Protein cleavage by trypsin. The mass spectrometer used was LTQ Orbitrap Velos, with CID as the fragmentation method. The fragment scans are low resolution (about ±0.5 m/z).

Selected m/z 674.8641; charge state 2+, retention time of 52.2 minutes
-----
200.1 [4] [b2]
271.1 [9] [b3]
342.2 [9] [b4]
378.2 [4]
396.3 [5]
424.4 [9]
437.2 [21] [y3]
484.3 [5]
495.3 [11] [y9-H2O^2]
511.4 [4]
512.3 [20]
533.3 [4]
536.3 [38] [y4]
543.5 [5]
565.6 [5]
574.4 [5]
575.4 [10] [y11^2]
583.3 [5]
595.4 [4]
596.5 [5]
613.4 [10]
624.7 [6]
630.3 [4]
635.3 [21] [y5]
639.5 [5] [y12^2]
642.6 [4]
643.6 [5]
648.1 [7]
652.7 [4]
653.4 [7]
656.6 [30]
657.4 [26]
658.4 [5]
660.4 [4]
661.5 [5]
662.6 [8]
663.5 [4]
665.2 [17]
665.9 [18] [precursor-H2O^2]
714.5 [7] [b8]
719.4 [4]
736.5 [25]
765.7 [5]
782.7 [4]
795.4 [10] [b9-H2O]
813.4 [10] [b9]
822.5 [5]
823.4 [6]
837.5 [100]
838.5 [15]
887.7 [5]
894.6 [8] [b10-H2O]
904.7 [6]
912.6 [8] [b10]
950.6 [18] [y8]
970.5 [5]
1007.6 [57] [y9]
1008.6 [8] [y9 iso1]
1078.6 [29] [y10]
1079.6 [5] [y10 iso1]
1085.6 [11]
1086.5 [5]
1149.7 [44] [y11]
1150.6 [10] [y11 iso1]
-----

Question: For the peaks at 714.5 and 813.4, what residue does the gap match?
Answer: Here the gap is 98.9, a match for valine (V) with its residue mass of 99.1.

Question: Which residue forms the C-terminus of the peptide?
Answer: It is arginine (R).

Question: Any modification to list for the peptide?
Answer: No, none.

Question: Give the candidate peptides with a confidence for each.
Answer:
1. AKAAGVESVVFDR, probability 0.99

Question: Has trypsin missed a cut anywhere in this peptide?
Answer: The peptide has 1, after K2.

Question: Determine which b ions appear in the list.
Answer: b2, b3, b4, b8, b9 and b10.

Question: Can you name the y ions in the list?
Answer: y3, y4, y5, y8, y9, y10, y11 and y12.

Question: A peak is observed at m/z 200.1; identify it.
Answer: m/z 200.1: b2, the first 2 residues (AK), charge 1+.